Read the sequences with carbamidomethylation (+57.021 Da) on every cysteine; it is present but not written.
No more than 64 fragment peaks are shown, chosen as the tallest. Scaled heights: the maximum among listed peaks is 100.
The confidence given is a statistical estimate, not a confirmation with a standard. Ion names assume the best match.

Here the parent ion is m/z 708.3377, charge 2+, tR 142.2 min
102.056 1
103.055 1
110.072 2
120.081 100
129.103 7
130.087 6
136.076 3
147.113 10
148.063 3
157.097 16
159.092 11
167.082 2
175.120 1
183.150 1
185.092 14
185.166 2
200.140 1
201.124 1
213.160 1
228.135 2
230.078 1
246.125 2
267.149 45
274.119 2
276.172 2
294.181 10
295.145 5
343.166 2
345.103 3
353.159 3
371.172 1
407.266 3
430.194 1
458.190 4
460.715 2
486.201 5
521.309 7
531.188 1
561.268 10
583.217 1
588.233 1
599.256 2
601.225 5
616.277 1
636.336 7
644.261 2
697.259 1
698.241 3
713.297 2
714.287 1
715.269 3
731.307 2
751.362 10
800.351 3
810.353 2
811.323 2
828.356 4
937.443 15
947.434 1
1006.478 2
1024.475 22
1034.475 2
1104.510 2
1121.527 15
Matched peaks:
120.081 → immonium F
267.149 → a2
1024.475 → y8
157.097 → PS-28 internal
937.443 → y7
1121.527 → y9
185.092 → PS internal
159.092 → immonium W
147.113 → y1
294.181 → y2
561.268 → y9^2+
751.362 → y6
636.336 → y5
129.103 → y1-18
521.309 → y4
130.087 → y1-17
295.145 → b2
601.225 → PSWDD internal
486.201 → PSWD internal
458.190 → DDNL internal
715.269 → PSWDDN internal
345.103 → DDN internal
353.159 → PSW-18 internal
407.266 → y3
274.119 → SW internal
228.135 → NL internal
167.082 → PS-18 internal
276.172 → y2-18
246.125 → SW-28 internal
460.715 → y7-17^2+
1104.510 → y9-17
230.078 → DN internal
200.140 → NL-28 internal
531.188 → WDDN internal
371.172 → PSW internal
Suggested sequence: FFPSWDDNLFK
Confidence: secure
PTMs: none
Calculated monoisotopic mass: 1414.6558 Da
Precursor error: +3.6 ppm
Backbone bonds with an ion: 9 of 10
Protein: Gelsolin-like protein 1 (gsnl-1, Q21253)
Taxon: Caenorhabditis elegans
Neutral mass: 1414.661 Da
Stretches of unproven order: none

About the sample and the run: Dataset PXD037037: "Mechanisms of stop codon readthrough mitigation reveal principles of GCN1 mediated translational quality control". The study's record names Caenorhabditis elegans and Homo sapiens. Digestion was done with trypsin. For these measurements the instrument was Q Exactive HF and fragmentation was done by HCD.